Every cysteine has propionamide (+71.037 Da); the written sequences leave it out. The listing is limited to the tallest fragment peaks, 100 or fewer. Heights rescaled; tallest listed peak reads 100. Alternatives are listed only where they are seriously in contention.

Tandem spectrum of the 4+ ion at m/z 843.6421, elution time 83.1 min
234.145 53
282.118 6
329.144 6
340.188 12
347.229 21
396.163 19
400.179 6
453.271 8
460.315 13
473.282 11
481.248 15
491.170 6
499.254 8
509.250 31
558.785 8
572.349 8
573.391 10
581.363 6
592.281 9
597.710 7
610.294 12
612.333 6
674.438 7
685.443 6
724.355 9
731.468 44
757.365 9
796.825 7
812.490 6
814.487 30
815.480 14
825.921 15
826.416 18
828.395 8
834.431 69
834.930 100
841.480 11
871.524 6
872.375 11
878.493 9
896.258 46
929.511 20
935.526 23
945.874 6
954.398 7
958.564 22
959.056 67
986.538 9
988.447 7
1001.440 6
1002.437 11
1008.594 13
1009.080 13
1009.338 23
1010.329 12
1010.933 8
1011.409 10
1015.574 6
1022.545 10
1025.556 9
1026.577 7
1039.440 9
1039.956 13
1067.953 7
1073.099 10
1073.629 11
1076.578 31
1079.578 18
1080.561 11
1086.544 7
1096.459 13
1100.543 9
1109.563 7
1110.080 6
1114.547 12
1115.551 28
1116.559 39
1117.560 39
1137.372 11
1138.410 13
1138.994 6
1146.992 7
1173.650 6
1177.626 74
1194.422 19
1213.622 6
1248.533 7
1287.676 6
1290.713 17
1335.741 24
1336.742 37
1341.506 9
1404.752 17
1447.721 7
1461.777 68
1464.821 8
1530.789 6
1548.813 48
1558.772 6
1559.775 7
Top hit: ESESCDCLQGFQLTHSLGGGTGSGM(+15.99)GTLLISK [99%]
Formula: C139H227N39O52S3; Error: -2.6 ppm; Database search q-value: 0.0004; Residues whose order the peaks leave open: E1-E3, S4-C7, Q9-G10, Q12-S16, S31-K32
Annotation: y2 at 234.15, y3 at 347.23, y4 at 460.32, y5 at 573.39, y6 at 674.44, y7 at 731.47, y29^4 at 757.37, y9-64 at 871.52, y8 at 878.49, b7 at 896.26, y9 at 935.53, b16-17^2 at 945.87, b16^2 at 954.40, b17-17^2 at 1002.44, b8 at 1009.34, b17^2 at 1010.93, y11-64 at 1015.57, y10 at 1022.55, b18^2 at 1039.44, b19^2 at 1067.95, y11 at 1079.58, y22-18^2 at 1080.56, b20^2 at 1096.46, y23-17^2 at 1109.56, b21^2 at 1146.99, b10 at 1194.42, y15-64 at 1287.68, b11 at 1341.51, y16-17 at 1447.72

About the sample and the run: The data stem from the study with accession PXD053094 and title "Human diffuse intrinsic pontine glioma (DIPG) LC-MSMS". The sample was taken from Homo sapiens. Recorded for this sample: material: anti-Flag immunoprecipitate from whole-cell lysate; extract: Flag affinity pull-down, SDS-PAGE gel bands. Enzyme: trypsin. Precursors were fragmented using HCD; instrument: Q Exactive HF.